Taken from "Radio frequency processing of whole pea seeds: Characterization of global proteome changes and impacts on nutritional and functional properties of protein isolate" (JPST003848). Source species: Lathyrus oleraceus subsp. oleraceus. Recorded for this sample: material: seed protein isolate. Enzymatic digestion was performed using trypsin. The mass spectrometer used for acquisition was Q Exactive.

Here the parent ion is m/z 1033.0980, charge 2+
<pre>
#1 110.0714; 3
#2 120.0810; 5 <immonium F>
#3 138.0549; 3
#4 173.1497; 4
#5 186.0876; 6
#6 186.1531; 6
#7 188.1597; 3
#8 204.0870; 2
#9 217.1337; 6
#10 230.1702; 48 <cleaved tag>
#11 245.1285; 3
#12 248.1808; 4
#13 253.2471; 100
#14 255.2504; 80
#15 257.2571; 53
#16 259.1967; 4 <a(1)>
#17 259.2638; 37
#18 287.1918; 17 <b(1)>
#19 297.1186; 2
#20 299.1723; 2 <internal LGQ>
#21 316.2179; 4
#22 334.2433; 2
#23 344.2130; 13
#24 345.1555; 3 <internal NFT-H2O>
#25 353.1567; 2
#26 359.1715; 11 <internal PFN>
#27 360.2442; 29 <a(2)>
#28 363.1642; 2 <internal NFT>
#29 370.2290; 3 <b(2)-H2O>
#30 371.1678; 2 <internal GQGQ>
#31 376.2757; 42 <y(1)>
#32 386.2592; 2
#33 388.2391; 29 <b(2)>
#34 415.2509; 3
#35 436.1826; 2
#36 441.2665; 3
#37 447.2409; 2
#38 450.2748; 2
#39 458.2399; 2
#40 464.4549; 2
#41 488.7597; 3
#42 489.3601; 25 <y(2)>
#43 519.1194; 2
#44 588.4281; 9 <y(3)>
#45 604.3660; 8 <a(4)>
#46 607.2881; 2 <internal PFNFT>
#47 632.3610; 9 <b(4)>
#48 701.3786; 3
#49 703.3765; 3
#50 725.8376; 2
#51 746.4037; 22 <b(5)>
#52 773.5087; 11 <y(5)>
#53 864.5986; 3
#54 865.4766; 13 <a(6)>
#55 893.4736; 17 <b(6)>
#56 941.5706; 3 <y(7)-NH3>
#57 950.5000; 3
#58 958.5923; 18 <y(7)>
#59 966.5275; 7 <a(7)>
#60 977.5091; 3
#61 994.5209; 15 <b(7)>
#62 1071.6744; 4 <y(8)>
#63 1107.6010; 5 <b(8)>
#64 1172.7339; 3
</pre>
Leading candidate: [+229.1629]-GTPFNFTLGQGQVIK[+229.1629]
Estimated confidence: very high, 99%
Calculated monoisotopic mass: 2064.1774 Da; Precursor error: +2.0 ppm; Bonds covered: 11 of 14; Organism: Pisum sativum; Measured neutral mass: 2064.181 Da; Order not shown by the fragments: P3-F4, G9-Q10, G11-Q12